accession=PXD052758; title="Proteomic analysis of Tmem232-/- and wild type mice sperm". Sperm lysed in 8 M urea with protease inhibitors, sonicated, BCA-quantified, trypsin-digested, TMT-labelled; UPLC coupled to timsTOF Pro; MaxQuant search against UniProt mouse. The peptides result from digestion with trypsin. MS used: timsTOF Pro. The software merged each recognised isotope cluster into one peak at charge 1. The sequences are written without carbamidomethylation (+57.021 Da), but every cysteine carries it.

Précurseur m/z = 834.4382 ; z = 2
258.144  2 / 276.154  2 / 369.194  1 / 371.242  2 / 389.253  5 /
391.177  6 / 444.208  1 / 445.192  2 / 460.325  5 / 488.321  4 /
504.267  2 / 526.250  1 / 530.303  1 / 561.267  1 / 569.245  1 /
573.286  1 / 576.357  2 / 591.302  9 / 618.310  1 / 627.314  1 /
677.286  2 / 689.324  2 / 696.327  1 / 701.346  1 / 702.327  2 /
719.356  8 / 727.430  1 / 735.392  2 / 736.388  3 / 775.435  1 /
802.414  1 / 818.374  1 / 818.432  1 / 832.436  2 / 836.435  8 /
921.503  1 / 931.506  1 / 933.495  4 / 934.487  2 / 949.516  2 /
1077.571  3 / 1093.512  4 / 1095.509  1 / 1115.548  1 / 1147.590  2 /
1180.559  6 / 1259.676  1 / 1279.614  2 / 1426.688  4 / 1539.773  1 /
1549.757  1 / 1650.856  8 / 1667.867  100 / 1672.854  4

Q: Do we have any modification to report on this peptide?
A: Negative.

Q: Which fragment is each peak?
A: 1667.87 [precursor], 591.30 [y5], 719.36 [y6], 836.44 [b7], 391.18 [y3], 1180.56 [y10], 389.25 [b3], 460.33 [a4], 1093.51 [y9], 488.32 [b4], 1426.69 [y12], 933.50 [y8], 1077.57 [b9], 276.15 [y2], 832.44 [y7], 445.19 [int(SIDE)], 949.52 [b8], 258.14 [y2-H2O], 1279.61 [y11], 504.27 [y4], 735.39 [b6], 702.33 [y6-NH3], 1147.59 [b10-NH3], 371.24 [b3-H2O], 1539.77 [y13], 818.43 [b7-H2O], 1259.68 [b11-H2O], 701.35 [y6-H2O], 573.29 [y5-H2O], 931.51 [b8-H2O], 444.21 [int(QSID)]

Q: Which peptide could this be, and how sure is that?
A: KLFVSCTIQSIDEK (0.99)

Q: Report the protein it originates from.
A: Acyl-coenzyme A thioesterase THEM4 (Them4, Q3UUI3), residues 197 to 210.

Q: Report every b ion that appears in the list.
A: b3, b4, b6, b7, b8 and b9.